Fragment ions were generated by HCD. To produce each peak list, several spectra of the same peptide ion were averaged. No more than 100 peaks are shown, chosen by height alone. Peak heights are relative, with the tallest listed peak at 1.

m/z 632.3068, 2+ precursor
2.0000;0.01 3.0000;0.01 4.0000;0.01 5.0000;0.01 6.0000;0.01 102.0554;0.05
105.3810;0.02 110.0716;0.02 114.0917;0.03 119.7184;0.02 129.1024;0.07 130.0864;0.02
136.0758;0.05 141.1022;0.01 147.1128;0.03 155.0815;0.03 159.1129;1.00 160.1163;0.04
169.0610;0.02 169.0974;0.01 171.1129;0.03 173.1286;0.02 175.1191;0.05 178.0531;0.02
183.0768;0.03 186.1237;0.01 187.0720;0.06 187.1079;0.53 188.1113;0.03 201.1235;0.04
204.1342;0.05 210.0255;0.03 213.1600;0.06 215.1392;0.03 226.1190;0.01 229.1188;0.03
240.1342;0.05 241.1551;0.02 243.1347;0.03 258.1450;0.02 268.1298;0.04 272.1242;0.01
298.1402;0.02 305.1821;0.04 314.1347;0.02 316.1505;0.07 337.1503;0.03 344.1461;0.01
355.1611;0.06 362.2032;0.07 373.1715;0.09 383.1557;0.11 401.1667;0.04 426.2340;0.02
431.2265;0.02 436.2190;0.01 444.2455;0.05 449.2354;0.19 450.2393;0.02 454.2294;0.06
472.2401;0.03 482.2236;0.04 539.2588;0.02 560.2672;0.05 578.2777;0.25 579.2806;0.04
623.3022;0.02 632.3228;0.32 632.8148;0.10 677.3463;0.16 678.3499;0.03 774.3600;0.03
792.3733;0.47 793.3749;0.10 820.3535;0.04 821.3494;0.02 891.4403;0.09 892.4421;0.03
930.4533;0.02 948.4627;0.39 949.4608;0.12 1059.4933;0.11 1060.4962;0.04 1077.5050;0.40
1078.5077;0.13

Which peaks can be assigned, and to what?
y1: 147.1128
y2: 204.1342
y3: 305.1821
y4: 362.2032
y5: 449.2354
y6: 578.2777
y7: 677.3463
y8: 792.3733
y9: 891.4403
y10: 948.4627
y11: 1077.5050
y11++: 539.2588
b2: 187.1079
b3: 316.1505
b4: 373.1715
b5: 472.2401
y1-H2O: 129.1024
y1-NH3: 130.0864
y2-H2O: 186.1237
y5-H2O: 431.2265
y6-H2O: 560.2672
y8-H2O: 774.3600
y10-H2O: 930.4533
y11-H2O: 1059.4933
b2-H2O: 169.0974
b3-H2O: 298.1402
b4-H2O: 355.1611
b5-H2O: 454.2294
a2: 159.1129
a5: 444.2455
precursor-H2O++: 623.3022
internal EG-H2O: 169.0610
internal EG: 187.0720
internal VE-CO: 201.1235
internal VE: 229.1188
internal GVD: 272.1242
internal DVE: 344.1461
internal EGVD: 401.1667
imm. E: 102.0554
a2 isotope: 160.1163
b2 isotope: 188.1113
y5 isotope: 450.2393
y6 isotope: 579.2806
y7 isotope: 678.3499
y8 isotope: 793.3749
y9 isotope: 892.4421
y10 isotope: 949.4608
y11-H2O isotope: 1060.4962
y11 isotope: 1078.5077

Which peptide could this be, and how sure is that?
SVEGVDVESGTGK (99%)